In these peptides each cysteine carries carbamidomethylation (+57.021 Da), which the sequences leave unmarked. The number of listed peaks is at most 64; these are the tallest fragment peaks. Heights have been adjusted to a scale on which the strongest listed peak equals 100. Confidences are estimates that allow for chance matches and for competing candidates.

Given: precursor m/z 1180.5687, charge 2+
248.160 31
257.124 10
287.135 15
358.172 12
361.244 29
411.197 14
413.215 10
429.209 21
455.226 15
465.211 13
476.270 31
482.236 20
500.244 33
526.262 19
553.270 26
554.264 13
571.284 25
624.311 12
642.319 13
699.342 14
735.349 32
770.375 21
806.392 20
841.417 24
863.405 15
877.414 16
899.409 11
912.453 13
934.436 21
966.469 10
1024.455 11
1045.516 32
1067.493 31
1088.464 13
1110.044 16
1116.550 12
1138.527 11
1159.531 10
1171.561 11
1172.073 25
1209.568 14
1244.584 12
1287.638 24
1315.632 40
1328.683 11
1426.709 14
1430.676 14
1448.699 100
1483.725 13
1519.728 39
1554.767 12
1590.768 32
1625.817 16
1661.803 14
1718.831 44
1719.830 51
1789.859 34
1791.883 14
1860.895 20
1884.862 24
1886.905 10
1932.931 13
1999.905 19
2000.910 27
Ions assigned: none made
Likeliest peptide: unassigned
Precursor neutral mass: 2359.123 Da

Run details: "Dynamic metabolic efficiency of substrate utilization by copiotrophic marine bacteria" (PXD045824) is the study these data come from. Species listed for the study: Alteromonas macleodii and Ruegeria pomeroyi DSS-3. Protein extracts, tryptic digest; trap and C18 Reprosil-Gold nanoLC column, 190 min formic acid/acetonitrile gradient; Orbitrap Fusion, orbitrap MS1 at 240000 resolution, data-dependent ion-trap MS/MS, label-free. Recorded for this sample: strain: DSS-3; material: cells; medium: acetate. Protease: trypsin. Instrument of acquisition: Orbitrap Fusion.